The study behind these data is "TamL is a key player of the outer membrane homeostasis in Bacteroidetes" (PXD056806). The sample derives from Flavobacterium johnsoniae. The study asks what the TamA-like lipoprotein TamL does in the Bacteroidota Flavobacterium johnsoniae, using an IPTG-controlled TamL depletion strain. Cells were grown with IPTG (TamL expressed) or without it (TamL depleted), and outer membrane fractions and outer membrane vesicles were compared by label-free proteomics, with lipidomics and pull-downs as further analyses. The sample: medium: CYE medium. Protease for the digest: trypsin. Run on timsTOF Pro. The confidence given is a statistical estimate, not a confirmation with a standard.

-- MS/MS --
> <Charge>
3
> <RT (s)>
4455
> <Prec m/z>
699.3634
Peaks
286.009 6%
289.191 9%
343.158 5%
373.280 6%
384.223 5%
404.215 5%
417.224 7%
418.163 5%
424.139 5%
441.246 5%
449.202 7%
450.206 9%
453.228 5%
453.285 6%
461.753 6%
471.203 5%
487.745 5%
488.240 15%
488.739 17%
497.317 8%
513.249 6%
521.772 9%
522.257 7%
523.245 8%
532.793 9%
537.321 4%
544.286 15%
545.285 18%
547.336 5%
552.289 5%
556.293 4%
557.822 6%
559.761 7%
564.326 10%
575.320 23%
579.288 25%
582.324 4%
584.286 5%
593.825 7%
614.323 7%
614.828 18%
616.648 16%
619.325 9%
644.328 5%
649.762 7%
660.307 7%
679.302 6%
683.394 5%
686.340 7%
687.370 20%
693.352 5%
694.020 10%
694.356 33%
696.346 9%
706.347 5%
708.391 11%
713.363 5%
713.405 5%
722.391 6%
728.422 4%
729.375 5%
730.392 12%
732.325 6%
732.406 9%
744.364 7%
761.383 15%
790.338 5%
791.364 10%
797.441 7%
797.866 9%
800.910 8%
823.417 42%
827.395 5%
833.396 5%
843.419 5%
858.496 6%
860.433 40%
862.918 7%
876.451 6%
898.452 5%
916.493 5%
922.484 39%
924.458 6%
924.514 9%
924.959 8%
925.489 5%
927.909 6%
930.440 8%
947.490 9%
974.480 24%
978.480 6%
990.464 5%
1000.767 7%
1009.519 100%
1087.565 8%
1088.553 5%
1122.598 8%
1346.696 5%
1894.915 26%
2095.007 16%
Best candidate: ALKDFPGMNISVDGDYIIK [0.90]
Formula: C95H150N22O29S | Mass error: +1.1 ppm | Matched intensity: 42% | Cleavages seen: 8 of 18 | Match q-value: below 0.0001 | Order not shown by the fragments: A1-F5, P6-M8, G14-Y16, I17-K19
Fragment matches:
mz,ion
1009.52,y9
823.42,y7
860.43,b8
922.48,y8
1894.92,y17-NH3
579.29,b11-NH3²⁺
974.48,b9
575.32,b5
761.38,y14²⁺
544.29,b10²⁺
708.39,y6
947.49,y17-H2O²⁺
1087.57,b10
1122.60,y10
449.20,GDYI internal
686.34,b13-NH3²⁺
461.75,y8²⁺
373.28,y3
513.25,PGMNI internal
843.42,b8-NH3
453.23,y8-NH3²⁺
487.75,b9²⁺
693.35,p-H2O³⁺